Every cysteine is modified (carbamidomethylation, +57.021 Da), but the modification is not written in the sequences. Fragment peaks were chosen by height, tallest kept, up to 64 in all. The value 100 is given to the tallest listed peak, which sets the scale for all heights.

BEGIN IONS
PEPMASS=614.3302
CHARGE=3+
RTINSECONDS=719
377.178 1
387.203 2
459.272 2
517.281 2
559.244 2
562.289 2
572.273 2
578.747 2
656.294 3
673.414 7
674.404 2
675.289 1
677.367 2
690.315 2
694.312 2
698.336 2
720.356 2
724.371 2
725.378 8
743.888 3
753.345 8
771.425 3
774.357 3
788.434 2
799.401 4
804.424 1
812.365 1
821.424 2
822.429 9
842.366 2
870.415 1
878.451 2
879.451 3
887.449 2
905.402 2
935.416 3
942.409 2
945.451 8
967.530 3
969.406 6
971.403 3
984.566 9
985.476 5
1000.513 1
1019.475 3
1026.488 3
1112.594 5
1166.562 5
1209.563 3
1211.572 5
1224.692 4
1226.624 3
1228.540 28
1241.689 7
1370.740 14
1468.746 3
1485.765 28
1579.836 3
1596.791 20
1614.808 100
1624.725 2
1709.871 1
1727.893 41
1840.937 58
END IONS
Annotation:
ion	m/z
y4+	459.272
y6+	673.414
y12-NH3++	677.367
y7-NH3+	771.425
y7+	788.434
y14-NH3++	799.401
y9-NH3+	967.530
y9+	984.566
y11-NH3+	1224.692
y11+	1241.689
y12+	1370.740
y13-NH3+	1468.746
y13+	1485.765
y14-H2O+	1596.791
y14+	1614.808
y15-H2O+	1709.871
y15+	1727.893
Candidates:
- IIEDEEKPVDLTAGRR (99%)
Molecular formula: C78H133N23O28 | Monoisotopic mass: 1839.9690 Da | Precursor error: -0.1 ppm | Explained intensity: 53% | Bonds covered: 9 of 15 | From protein: Protein piccolo (Pclo, Q9QYX7) | Residues: 2851-2866 | Species: Mus musculus | Observed mass: 1839.969 Da

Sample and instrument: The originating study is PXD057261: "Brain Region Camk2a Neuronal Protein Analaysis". The sample comes from Mus musculus. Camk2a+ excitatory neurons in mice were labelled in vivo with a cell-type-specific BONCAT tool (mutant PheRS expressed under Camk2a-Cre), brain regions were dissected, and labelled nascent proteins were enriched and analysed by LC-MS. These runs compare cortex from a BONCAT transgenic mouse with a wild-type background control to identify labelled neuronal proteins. Conditions of this sample: extract: BONCAT-labelled protein enrichment (DBCO beads). The digestion used trypsin. Instrument of acquisition: timsTOF Pro.